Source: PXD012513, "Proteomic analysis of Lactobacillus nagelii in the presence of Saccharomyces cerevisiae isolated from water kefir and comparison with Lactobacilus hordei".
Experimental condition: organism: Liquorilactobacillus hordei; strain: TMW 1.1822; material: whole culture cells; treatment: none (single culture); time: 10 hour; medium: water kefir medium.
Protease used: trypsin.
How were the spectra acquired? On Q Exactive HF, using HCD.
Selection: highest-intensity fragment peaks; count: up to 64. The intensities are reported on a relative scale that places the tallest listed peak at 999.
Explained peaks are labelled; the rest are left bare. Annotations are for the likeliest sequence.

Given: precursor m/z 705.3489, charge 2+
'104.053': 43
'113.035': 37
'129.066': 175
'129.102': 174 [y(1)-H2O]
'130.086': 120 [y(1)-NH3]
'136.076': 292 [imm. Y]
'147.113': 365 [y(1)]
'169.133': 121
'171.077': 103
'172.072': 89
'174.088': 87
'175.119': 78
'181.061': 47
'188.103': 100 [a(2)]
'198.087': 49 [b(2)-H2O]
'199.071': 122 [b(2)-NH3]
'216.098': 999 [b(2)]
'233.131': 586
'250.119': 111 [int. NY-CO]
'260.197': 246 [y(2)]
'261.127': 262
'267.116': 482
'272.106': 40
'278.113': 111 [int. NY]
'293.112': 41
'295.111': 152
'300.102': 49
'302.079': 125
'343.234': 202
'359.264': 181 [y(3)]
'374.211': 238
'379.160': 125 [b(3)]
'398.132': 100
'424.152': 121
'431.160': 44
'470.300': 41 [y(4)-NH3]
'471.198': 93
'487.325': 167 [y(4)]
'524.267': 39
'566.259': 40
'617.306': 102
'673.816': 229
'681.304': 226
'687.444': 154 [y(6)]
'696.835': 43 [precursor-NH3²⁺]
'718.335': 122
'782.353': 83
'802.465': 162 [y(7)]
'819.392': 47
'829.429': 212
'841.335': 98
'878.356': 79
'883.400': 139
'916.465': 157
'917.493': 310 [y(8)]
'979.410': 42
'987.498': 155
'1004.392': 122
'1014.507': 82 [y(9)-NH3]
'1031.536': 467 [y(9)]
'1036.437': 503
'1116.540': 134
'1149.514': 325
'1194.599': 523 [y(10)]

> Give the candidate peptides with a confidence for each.
TNYNDDSIQVLK
Assignment confidence: confident
Likely also present: MYEASPEDEVLK (2+, m/z 705.82): b(2) = 295.111, b(3) = 424.152, y(7) = 829.429, y(8) = 916.465, y(9) = 987.498, y(10) = 1116.540